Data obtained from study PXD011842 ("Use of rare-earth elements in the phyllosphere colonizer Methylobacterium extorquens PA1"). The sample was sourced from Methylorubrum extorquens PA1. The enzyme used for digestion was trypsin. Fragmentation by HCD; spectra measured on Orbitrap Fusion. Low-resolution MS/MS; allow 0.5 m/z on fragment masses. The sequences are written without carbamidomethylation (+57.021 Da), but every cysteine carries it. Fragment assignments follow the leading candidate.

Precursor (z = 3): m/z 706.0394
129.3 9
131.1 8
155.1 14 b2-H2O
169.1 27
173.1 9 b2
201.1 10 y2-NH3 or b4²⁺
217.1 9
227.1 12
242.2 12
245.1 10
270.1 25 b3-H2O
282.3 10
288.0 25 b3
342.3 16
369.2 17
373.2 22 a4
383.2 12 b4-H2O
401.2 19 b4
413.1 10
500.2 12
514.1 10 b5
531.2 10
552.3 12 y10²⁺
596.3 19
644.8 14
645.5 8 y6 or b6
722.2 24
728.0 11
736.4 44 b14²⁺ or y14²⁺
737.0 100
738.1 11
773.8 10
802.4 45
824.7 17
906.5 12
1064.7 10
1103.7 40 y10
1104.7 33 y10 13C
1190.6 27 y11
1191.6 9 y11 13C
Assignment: ATDILMPALSPTMEEGKLAK
Confidence in the match: 90%
PTMs: none; Theoretical neutral mass: 2115.0956 Da; Explained intensity: 42%; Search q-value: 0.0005